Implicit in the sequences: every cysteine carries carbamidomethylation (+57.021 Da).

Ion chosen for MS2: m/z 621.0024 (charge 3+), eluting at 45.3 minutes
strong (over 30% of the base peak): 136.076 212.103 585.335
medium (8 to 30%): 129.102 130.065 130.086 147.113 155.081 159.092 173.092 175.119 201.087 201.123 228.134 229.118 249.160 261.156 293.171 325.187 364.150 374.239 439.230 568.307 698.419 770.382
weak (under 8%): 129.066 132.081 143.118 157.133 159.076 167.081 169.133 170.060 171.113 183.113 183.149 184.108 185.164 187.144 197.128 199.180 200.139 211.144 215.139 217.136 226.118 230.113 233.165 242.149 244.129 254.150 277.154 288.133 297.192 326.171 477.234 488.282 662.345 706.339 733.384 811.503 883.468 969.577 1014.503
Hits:
  AEYLQTWGTLIPNINK (prob. 99%)
Mods: none
Chemical formula: C86H133N21O25
Theoretical neutral mass: 1859.9781 Da
Mass error: +3.9 ppm
Cleavages seen: 12 of 15
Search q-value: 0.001
Stretches of unproven order: A1-E2, Q5-T6, G8-T9
Fragment matches:
y1 147.113
y2 261.156
y3 374.239
y4 488.282
y5 585.335
y5^2 293.171
y6 698.419
y7 811.503
y9 969.577
b2 201.087
b3 364.150
b4 477.234
b6 706.339
y1-H2O 129.102
y1-NH3 130.086
y2-NH3 244.129
y5-NH3 568.307
a2 173.092
internal GT 159.076
internal IP-CO 183.149
internal PN-CO 184.108
internal TL-CO 187.144
internal TL-H2O 197.128
internal NI-CO 200.139
internal IP 211.144
internal PN 212.103
internal TL 215.139
internal NI 228.134
internal QT 230.113
internal LQ 242.149
internal YL-CO 249.160
internal YL 277.154
internal TW 288.133
internal IPN 325.187
internal PNIN 439.230
Y immonium 136.076
W immonium 159.092

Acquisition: Proteolytic enzyme: trypsin. Data were collected with HCD fragmentation on Q Exactive.